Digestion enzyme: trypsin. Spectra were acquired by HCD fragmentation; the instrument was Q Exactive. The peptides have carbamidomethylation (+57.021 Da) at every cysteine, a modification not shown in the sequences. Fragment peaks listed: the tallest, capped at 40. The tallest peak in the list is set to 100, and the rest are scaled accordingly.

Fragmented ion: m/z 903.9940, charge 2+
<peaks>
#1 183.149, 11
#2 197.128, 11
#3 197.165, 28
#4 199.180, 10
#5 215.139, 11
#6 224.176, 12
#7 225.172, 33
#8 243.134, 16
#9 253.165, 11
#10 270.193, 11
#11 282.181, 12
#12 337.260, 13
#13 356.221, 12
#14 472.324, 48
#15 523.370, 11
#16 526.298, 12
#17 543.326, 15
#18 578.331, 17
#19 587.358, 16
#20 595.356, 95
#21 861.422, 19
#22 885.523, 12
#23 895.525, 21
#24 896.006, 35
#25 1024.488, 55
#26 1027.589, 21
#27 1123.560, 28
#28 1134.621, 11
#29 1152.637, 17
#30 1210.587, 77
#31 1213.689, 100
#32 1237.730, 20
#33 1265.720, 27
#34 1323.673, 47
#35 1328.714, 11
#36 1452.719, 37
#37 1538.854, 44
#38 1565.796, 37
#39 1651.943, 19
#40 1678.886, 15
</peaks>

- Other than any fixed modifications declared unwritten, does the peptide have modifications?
  No modification to report.

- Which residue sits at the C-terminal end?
  Arginine [R].

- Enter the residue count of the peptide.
  Peptide length = 15 residues.

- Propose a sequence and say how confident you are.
  1. KLLELSVYNCDLALR, probability 99%

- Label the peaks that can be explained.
  b2-H2O 224.176, b3-H2O 337.260, int LLE 356.221, y4 472.324, y5 587.358, y7 861.422, y8 1024.488, y9 1123.560, y10 1210.587, y11 1323.673, y12 1452.719, y13 1565.796, y14 1678.886
Likely also present: RLPIDSVAAAASLPAISR [z=2] - b2 270.193, y5 543.326, b5 595.356, y11 1027.589, b12 1152.637, y13 1213.689, b13 1265.720, y14 1328.714, y16 1538.854, y17 1651.943